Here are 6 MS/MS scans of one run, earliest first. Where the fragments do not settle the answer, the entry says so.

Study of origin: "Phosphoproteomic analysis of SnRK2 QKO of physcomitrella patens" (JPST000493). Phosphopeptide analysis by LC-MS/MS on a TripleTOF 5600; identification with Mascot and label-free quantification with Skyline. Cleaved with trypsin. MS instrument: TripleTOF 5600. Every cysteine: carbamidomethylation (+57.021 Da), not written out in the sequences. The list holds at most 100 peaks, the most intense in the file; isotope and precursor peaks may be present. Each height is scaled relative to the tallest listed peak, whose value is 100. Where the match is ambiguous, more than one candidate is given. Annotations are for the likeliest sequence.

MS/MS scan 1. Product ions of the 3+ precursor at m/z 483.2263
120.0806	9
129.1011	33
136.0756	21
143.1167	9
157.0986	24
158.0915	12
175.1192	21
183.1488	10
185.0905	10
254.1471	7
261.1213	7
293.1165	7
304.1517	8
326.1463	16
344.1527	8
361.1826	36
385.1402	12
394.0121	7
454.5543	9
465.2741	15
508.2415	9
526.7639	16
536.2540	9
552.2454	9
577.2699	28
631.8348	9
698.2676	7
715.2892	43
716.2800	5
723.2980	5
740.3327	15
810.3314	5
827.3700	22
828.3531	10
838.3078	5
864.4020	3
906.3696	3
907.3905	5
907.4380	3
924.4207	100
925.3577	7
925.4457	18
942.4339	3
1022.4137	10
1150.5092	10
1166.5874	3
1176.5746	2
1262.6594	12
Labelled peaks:
Imm-F: 120.0806
Imm-Y: 136.0756
a2: 157.0986
y1-17: 158.0915
y1: 175.1192
b2: 185.0905
y3-17: 344.1527
y3: 361.1826
y4: 508.2415
y9-98^2: 526.7639
y5-98: 577.2699
y11-98^2: 631.8348
y6-98: 740.3327
y7-98: 827.3700
y6: 838.3078
y8-98: 924.4207
y7: 925.3577
y8: 1022.4137
y9: 1150.5092
y11-98: 1262.6594
ID: SPIKPSYS(ph)FGER
Estimated probability: 0.99
Residues whose order the peaks leave open: S1-P2, Y7-S8, G10-E11

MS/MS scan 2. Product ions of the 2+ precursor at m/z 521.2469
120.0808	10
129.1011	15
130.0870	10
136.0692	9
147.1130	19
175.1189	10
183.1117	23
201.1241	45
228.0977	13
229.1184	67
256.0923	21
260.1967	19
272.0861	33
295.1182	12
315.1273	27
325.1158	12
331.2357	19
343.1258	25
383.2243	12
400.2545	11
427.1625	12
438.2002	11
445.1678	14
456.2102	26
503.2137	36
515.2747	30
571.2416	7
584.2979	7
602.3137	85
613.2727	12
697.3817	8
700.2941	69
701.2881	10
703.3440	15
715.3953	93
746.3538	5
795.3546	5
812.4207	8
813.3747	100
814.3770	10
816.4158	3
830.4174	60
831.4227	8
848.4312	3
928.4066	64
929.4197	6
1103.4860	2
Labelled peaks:
y1-18: 129.1011
y1-17: 130.0870
y1: 147.1130
a2: 201.1241
b2: 229.1184
y2: 260.1967
y3: 331.2357
y4-98: 400.2545
y6-98: 602.3137
y6: 700.2941
y7-98: 715.3953
y7-18: 795.3546
y7: 813.3747
y7 iso1: 814.3770
y8-98: 830.4174
y8-98 iso1: 831.4227
y8: 928.4066
ID: IDISDS(ph)ALK
Estimated probability: 0.95
Residues whose order the peaks leave open: S4-S6

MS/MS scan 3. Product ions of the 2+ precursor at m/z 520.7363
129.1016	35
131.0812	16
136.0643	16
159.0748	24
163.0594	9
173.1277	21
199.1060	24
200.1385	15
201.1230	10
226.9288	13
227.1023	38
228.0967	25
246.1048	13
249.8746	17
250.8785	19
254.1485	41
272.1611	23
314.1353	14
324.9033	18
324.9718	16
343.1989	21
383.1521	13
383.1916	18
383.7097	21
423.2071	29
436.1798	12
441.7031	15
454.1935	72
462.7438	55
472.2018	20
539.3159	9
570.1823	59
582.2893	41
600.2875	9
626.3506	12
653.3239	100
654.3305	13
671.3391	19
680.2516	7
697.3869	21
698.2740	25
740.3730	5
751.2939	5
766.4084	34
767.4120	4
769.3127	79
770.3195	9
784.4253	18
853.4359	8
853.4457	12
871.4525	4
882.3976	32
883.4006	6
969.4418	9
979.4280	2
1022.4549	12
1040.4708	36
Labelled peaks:
a2: 131.0812
b2: 159.0748
int(SI-28): 173.1277
int(PE-28): 199.1060
int(AK): 200.1385
int(SI): 201.1230
int(PE): 227.1023
y3-98: 246.1048
b3-18: 254.1485
b3: 272.1611
b4: 343.1989
b8-98^2: 383.7097
y8^2: 441.7031
y5-98: 472.2018
y5: 570.1823
y7-98: 671.3391
b7: 697.3869
y6: 698.2740
y7-18: 751.2939
b8-98: 766.4084
b8-98 iso1: 767.4120
y7: 769.3127
y7 iso1: 770.3195
y8-98: 784.4253
b9-98: 853.4457
y9-98: 871.4525
y8: 882.3976
y8 iso1: 883.4006
y9: 969.4418
p: 1040.4708
ID: ASIAKPES(ph)SA
Estimated probability: 0.85
Other candidates: ASIAKPESS(ph)A (0.15)
The site of the modification is ambiguous.
Residues whose order the peaks leave open: P6-E7, S8-A10

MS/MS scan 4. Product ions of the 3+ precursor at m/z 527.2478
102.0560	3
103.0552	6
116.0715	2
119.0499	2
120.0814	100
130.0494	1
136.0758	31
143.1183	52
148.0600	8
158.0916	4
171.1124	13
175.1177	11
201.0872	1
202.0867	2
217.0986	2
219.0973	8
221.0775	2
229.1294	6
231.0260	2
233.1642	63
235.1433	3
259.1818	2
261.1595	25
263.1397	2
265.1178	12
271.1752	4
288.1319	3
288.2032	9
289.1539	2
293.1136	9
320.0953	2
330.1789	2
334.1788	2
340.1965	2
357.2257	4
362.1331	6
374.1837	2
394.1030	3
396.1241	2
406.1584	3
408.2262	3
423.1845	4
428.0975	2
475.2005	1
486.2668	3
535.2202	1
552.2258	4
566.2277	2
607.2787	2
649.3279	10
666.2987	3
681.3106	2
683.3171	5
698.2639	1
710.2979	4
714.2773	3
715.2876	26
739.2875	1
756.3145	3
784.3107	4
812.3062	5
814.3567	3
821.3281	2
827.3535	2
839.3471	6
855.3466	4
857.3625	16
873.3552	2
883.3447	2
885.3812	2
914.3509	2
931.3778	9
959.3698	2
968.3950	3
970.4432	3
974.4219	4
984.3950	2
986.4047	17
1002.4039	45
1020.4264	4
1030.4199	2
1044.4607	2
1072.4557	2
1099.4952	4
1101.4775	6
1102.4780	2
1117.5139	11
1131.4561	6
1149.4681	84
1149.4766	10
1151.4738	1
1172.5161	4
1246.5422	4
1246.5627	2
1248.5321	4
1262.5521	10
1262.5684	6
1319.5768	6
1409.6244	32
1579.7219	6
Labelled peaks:
Imm-F: 120.0814
y2: 261.1595
y3: 408.2262
b7: 855.3466
b8-18: 984.3950
b8: 1002.4039
b9: 1101.4775
b9 iso1: 1102.4780
b10: 1172.5161
b11: 1319.5768
p: 1579.7219
ID: VHHRAS(ph)SM(ox)VAFNK
Estimated probability: 0.25
Other candidates: VHHRASS(ph)M(ox)VAFNK (0.15); something unlisted (0.60)
The site of the modification is ambiguous.

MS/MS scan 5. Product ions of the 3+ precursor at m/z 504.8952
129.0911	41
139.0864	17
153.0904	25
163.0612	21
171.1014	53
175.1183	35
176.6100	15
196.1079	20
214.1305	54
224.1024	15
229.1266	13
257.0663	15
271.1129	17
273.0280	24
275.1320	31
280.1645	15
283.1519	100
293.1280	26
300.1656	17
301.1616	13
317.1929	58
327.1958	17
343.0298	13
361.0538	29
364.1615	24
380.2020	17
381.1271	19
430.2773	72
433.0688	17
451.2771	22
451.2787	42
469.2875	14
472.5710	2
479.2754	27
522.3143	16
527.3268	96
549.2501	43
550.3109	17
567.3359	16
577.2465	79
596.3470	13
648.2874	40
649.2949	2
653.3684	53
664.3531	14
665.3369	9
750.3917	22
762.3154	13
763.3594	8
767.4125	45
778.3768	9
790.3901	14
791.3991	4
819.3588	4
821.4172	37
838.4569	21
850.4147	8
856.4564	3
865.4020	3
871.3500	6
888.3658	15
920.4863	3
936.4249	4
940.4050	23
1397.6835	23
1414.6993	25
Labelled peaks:
y1: 175.1183
b2: 214.1305
y2-17: 229.1266
b3-98: 283.1519
y3-17: 300.1656
y3: 317.1929
y7-98^2: 327.1958
b4-98: 380.2020
b3: 381.1271
y4: 430.2773
b5-98: 479.2754
y5: 527.3268
a5: 549.2501
b6-98: 550.3109
b5: 577.2465
y6-98: 596.3470
b6: 648.2874
b6 iso1: 649.2949
y7-98: 653.3684
b7-98: 664.3531
b7: 762.3154
y8-98: 767.4125
b8: 819.3588
y9-98: 838.4569
y8: 865.4020
b9-98: 888.3658
y9: 936.4249
ID: RGS(ph)PVANGS(ph)PIAAR
Estimated probability: 0.99
Residues whose order the peaks leave open: R1-G2, P4-V5

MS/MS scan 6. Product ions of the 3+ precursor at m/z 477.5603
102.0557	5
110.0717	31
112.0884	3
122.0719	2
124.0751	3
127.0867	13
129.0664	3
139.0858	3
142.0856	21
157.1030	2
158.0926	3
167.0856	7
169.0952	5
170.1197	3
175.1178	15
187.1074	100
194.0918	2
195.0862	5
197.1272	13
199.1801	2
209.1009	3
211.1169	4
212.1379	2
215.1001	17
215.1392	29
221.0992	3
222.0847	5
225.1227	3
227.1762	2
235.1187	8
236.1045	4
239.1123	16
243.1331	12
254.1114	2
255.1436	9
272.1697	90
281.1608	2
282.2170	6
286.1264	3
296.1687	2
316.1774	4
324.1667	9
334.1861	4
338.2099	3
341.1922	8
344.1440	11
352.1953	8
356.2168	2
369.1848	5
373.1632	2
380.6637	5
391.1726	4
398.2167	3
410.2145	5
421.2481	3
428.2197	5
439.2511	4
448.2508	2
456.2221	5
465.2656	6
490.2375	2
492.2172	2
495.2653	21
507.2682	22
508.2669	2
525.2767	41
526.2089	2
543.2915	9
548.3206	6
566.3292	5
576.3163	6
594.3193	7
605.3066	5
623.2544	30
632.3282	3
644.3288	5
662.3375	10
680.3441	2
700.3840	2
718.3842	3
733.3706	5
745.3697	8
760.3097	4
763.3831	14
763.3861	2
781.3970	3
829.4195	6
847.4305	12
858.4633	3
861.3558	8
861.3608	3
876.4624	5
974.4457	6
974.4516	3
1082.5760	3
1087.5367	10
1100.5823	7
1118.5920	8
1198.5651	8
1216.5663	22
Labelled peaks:
Imm-E: 102.0557
Imm-H: 110.0717
y1-17: 158.0926
y1: 175.1178
a2: 187.1074
int(IT-18): 197.1272
int(II-28): 199.1801
int(TH-28): 211.1169
b2: 215.1001
int(IT): 215.1392
int(EI-18): 225.1227
int(II): 227.1762
int(HP): 235.1187
int(TH): 239.1123
int(EI): 243.1331
y2-17: 255.1436
y2: 272.1697
int(ITH-18): 334.1861
y3-98: 341.1922
b3: 344.1440
int(ITH): 352.1953
int(EII): 356.2168
y6^2: 380.6637
y4-98: 428.2197
y5-98: 525.2767
y4: 526.2089
y5: 623.2544
y6-98: 662.3375
y6: 760.3097
y7-98: 763.3831
y7: 861.3608
y8-98: 876.4624
y8: 974.4457
y9: 1087.5367
y10-98: 1118.5920
y10-18: 1198.5651
y10: 1216.5663
ID: DVEIITHPSS(ph)PR
Estimated probability: 0.95
Residues whose order the peaks leave open: D1-V2, S9-S10